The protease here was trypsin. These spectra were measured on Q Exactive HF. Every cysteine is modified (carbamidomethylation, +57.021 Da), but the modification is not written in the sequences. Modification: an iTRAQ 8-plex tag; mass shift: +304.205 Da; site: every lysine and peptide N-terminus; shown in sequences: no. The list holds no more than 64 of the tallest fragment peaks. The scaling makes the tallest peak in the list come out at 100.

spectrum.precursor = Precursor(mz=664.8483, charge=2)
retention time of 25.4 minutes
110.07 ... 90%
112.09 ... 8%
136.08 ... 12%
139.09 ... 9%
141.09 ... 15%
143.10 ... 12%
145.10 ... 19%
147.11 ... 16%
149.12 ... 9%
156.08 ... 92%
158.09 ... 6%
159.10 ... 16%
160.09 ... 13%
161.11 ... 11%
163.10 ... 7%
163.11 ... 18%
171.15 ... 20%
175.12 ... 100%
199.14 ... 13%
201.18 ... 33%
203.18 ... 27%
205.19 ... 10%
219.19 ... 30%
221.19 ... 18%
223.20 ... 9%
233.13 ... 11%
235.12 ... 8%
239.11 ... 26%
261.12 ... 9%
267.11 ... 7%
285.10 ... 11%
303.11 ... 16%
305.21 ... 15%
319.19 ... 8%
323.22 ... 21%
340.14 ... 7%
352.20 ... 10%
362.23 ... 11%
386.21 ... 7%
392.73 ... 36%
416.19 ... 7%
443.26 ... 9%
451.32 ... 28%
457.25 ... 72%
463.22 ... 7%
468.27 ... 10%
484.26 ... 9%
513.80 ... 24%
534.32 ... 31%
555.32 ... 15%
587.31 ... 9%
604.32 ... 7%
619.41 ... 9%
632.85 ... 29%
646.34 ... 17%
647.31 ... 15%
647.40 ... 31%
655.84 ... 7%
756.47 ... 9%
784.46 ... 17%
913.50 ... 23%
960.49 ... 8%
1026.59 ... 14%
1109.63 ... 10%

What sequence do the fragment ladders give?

The uncharged mass of the precursor at m/z 664.8483 (2+) is 1327.682 Da.

The y ladder begins at 19.018 (water plus a proton) and is read from the C-terminus:
y1 156.08: +137.06 = H
y2 303.11: +147.03 = M(+15.99)
y3 416.19: +113.08 = L/I
The gap from the last y ion to the whole peptide (MH+) is 912.50, which corresponds to a gap, left open

We read the b series from the N-terminus, starting from a proton (1.007):
b1 362.23: +361.22 = G with the terminal +304.21
b3 534.32: +172.09 = a gap, perhaps A + T
b4 647.40: +113.08 = L/I
b5 784.46: +137.06 = H
b6 913.50: +129.04 = E
b7 1026.59: +113.09 = L/I
Gap between the last b ion and the whole peptide (MH+, less water): 284.09 = a gap, perhaps H + M(+15.99)

From these steps alone: G[172.09]LHELM[Oxidation]H. L stands for leucine or isoleucine, which have the same mass.

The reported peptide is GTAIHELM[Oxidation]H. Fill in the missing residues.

- TA: calculated 172.085, observed 172.09
Total: 1327.686 Da calculated, 1327.682 Da from the precursor.

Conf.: 0.99
Peak identities: 110.07 H immonium, 156.08 y1, 239.11 y2-CH4SO, 285.10 y2-H2O, 303.11 y2, 305.21 intact tag, 352.20 y3-CH4SO, 362.23 b1, 392.73 b5++, 416.19 y3, 457.25 b6++, 513.80 b7++, 534.32 b3, 587.31 b8++, 619.41 a4, 632.85 prec-CH4SO++, 647.40 b4, 655.84 prec-H2O++, 756.47 a5, 784.46 b5, 913.50 b6, 1026.59 b7, 1109.63 b8-CH4SO